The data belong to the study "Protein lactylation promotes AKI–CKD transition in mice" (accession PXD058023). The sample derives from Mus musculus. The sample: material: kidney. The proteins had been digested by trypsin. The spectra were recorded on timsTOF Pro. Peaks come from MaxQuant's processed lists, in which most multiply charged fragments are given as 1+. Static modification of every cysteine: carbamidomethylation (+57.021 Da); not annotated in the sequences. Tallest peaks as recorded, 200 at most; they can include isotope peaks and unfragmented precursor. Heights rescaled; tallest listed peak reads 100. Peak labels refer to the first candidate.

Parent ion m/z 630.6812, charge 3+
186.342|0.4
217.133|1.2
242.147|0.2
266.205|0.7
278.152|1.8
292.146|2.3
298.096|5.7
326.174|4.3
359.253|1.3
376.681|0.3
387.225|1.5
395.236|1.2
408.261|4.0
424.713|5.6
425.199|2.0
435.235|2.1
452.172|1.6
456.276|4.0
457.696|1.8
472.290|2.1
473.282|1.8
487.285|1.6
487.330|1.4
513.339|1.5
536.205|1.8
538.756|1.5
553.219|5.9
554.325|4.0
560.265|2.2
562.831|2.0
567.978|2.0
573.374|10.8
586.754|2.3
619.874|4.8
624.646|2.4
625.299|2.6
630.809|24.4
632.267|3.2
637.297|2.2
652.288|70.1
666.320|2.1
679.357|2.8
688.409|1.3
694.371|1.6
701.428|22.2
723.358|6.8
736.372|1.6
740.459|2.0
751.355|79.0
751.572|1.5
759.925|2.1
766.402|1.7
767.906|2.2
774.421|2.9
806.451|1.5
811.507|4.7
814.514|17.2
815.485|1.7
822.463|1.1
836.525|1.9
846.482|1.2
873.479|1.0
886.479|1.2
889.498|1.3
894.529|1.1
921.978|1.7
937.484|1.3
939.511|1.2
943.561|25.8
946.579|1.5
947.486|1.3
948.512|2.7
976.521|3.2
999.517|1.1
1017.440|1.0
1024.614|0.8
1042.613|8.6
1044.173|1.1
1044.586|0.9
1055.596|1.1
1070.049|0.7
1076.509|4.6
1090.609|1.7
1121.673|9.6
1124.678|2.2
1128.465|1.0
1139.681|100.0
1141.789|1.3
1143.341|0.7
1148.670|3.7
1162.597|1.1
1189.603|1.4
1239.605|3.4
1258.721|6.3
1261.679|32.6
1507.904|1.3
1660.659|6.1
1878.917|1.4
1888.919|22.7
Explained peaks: 242.15 = int. LQ | 298.10 = b2 | 424.71 = b8^2 | 472.29 = y7^2 | 538.76 = b10^2 | 553.22 = b5 | 573.37 = y4 | 619.87 = y10^2 | 652.29 = b6 | 701.43 = y5 | 723.36 = a7 | 751.36 = b7 | 766.40 = b13^2 | 814.51 = y6 | 943.56 = y7 | 947.49 = b9 | 1024.61 = y8-H2O | 1042.61 = y8 | 1076.51 = b10 | 1121.67 = y9-H2O | 1139.68 = y9 | 1189.60 = b11
First choice: HCPSAVVPVELQK(hib)LAR
Confidence: probable, 90%
Next best: none
Mods: hydroxyisobutyrylation on K13
Formula: C83H140N24O24S
Monoisotopic mass: 1889.0193 Da
Mass error: +1.3 ppm
Explained intensity: 63%
Bond coverage: 10 of 15
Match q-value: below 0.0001
Stretches of unproven order: H1-C2, P3-A5, L14-R16